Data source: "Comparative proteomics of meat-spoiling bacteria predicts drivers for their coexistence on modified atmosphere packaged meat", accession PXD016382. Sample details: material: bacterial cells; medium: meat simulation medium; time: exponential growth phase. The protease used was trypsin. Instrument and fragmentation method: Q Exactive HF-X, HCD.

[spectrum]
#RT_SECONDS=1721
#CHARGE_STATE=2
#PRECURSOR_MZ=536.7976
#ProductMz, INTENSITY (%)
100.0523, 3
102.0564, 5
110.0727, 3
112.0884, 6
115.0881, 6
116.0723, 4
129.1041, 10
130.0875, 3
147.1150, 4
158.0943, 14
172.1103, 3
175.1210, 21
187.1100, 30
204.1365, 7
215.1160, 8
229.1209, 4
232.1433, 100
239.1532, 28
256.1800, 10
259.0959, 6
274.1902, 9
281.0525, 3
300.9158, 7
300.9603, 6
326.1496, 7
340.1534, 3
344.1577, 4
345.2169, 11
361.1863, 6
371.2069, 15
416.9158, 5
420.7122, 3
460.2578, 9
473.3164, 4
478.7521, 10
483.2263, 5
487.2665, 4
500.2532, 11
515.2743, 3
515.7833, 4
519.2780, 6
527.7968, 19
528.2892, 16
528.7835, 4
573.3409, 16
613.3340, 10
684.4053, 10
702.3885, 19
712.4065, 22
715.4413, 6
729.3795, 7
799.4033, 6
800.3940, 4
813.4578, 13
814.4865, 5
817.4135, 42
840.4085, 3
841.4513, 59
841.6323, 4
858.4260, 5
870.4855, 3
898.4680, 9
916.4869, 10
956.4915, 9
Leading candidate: VRDELVEGR
Probability correct: 0.99
Modifications: none
Elemental formula: C44H77N15O16
Calculated mass: 1071.5673 Da
Matched intensity: 71%
Backbone bonds with an ion: 8 of 8
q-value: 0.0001
Neutral mass: 1071.581 Da
Residues whose order the peaks leave open: none
Ion assignments: imm E (102.0564); imm R-NH3 (112.0884); y1-NH3 (158.0943); y1 (175.1210); y2-NH3 (215.1160); int VE (229.1209); y2 (232.1433); b2-NH3 (239.1532); b2 (256.1800); y3-NH3 (344.1577); y3 (361.1863); b3 (371.2069); y4 (460.2578); y8-NH3++ (478.7521); b4-NH3 (483.2263); y8++ (487.2665); b4 (500.2532); precursor-H2O++ (527.7968); precursor-NH3++ (528.2892); y5 (573.3409); b5 (613.3340); y6 (702.3885); b6 (712.4065); y7-H2O (799.4033); y7-NH3 (800.3940); a7 (813.4578); y7 (817.4135); b7 (841.4513); b8 (898.4680); y8-NH3 (956.4915)